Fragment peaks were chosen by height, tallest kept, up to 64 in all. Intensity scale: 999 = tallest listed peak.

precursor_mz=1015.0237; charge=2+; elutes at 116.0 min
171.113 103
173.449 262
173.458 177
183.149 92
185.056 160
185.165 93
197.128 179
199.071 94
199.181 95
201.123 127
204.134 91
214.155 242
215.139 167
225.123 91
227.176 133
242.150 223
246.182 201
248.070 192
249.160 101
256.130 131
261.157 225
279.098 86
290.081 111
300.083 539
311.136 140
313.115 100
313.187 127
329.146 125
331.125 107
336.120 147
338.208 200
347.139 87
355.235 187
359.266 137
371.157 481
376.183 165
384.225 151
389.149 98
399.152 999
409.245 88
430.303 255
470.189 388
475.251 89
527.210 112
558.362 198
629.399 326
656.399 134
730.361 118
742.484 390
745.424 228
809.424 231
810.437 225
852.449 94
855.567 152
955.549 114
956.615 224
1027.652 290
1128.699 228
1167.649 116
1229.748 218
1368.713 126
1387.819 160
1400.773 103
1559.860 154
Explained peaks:
- 246.182: y2 +VK
- 359.266: y3 +I
- 430.303: y4 +A
- 558.362: y5 +Q
- 629.399: y6 +A
- 742.484: y7 +L
- 855.567: y8 +I
- 956.615: y9 +T
- 1027.652: y10 +A
- 1128.699: y11 +T
- 1229.748: y12 +T
- 1387.819: y14 +GT
- 1559.860: y16 +GD
- 185.056: b2 +SN[Ammonia-loss]
- 300.083: b3 +D
- 399.152: b4 +V
- 470.189: b5 +A
- 527.210: b6 +G
- 371.157: a4
- 171.113: internal-VA
- 197.128: internal-TI-H2O
- 199.181: internal-IL-CO
- 215.139: internal-TI
- 227.176: internal-IL
- 313.187: internal-LAQ
- 331.125: internal-GDGT
- 384.225: internal-LAQA
Best hit: SN[Ammonia-loss]DVAGDGTTTATILAQAIVK, fair
Measured neutral mass: 2028.033 Da

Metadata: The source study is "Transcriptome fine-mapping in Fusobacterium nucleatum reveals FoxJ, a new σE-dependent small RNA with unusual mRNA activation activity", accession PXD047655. The biological material was derived from Fusobacterium nucleatum subsp. nucleatum ATCC 23726. Enzyme used for proteolysis: trypsin. MS instrument: Orbitrap Fusion | fragmentation: HCD.